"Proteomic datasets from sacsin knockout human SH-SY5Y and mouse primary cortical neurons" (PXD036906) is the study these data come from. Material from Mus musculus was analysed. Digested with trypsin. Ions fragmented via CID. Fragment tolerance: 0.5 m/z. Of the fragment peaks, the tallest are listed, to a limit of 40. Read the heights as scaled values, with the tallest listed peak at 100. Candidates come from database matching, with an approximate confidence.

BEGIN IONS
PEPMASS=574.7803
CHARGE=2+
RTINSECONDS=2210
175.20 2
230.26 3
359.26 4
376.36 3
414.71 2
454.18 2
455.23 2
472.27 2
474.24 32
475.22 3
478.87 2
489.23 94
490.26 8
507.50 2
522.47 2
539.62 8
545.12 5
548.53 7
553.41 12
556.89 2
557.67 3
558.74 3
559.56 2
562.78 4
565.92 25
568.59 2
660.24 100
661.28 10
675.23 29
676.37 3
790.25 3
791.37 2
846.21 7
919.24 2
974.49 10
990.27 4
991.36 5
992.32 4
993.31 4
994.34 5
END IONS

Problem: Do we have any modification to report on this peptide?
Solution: Yes, as follows: a TMT 6/10/11-plex tag on the N-terminus.

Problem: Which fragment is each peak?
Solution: 660.24 (b4); 489.23 (y3); 474.24 (b2); 675.23 (y5); 565.92 (p-18^2+); 661.28 (b4 M+1); 974.49 (b6); 490.26 (y3 M+1); 846.21 (b5); 545.12 (b3); 359.26 (b1); 790.25 (y6); 676.37 (y5 M+1); 475.22 (b2 M+1); 175.20 (y1); 791.37 (y6 M+1); 472.27 (y3-17)

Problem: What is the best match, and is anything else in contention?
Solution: [TMT6plex]-EDADWQR
Probability correct: 0.99
Not ruled out: none close